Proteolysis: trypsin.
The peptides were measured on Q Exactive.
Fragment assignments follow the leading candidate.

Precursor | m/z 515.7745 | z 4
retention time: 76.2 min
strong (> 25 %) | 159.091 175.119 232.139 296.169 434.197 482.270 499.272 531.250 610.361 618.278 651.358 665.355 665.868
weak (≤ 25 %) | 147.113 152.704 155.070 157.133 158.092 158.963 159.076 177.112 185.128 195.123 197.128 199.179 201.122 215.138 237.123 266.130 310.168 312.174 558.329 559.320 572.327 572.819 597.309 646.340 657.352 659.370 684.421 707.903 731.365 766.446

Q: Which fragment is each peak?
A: y(1) +R 175.119, y(2) +G 232.139, y(4) +SD 434.197, y(5) +P 531.250, y(5)++ 266.130, y(6) +S 618.278, y(7) +I 731.365, b(4) 482.270, b(5)++ +H 310.168, b(11)++ 665.355, y(1)-NH3 158.092, internal AS 159.076, internal IS 201.122, immonium W 159.091

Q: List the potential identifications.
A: LRPDHASRPLWISPSDGR
Match confidence: 99%
Could also be: none found

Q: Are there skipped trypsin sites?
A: No missed sites.

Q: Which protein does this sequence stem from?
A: General transcription and DNA repair factor IIH helicase/translocase subunit XPB/SSL2 (SSL2, Q00578), residues 123 to 140.